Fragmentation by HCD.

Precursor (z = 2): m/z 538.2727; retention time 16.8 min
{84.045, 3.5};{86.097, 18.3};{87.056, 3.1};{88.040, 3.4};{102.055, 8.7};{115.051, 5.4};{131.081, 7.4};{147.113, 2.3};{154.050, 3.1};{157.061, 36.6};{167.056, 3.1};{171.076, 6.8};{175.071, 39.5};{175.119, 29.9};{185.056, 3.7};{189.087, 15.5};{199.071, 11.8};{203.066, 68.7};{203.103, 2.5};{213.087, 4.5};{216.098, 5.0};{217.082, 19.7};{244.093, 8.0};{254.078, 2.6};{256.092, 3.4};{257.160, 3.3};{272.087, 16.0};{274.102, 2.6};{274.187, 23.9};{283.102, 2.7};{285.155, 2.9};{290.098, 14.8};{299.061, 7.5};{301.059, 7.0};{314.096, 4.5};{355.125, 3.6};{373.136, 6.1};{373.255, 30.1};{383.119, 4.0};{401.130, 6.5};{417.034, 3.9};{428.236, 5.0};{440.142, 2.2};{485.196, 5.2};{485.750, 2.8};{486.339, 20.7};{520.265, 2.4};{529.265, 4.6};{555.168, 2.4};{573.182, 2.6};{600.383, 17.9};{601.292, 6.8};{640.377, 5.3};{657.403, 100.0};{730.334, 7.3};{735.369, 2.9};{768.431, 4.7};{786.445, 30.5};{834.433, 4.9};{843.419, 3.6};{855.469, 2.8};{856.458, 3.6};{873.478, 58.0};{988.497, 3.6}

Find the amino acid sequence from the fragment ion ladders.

Precursor m/z 538.2727 at 2+ works out to 1074.531 Da neutral mass.

y ions, from the C-terminus, starting at water plus a proton (19.018):
y1 175.119: +156.101 = R
y2 274.187: +99.068 = V
y3 373.255: +99.068 = V
y4 486.339: +113.084 = L/I
y5 600.383: +114.044 = N
y6 657.403: +57.020 = G
y7 786.445: +129.042 = E
y8 873.478: +87.033 = S
y9 988.497: +115.019 = D
From the last y ion up to MH+: 87.04 = S

In the b series, reading runs from the N-terminus and begins at a proton (1.007):
b2 203.066: +202.059 = maybe A + M, or D + S; order not shown
b3 290.098: +87.032 = S

The assignment is SDSEGNLVVR, and calculation gives its mass as 1074.531 Da. The mass differences alone cannot distinguish L from I.

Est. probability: 99%
Matched peaks: 175.119 -> y1+ +R, 274.187 -> y2+ +V, 373.255 -> y3+ +V, 486.339 -> y4+ +L, 600.383 -> y5+ +N, 657.403 -> y6+ +G, 786.445 -> y7+ +E, 873.478 -> y8+ +S, 988.497 -> y9+ +D, 203.066 -> b2+ +SD, 290.098 -> b3+ +S, 257.160 -> y2-NH3+, 640.377 -> y6-NH3+, 768.431 -> y7-H2O+, 855.469 -> y8-H2O+, 856.458 -> y8-NH3+, 428.236 -> y8-H2O++, 485.750 -> y9-H2O++, 185.056 -> b2-H2O+, 272.087 -> b3-H2O+, 401.130 -> b4-H2O+, 573.182 -> b6-NH3+, 175.071 -> a2+, 529.265 -> parent-H2O++, 189.087 -> int. SE-CO, 199.071 -> int. SE-H2O, 217.082 -> int. SE, 256.092 -> int. SEG-H2O, 274.102 -> int. SEG, 285.155 -> int. GNL, 84.045 -> immonium E-H2O, 86.097 -> immonium L/I, 87.056 -> immonium N, 88.040 -> immonium D, 102.055 -> immonium E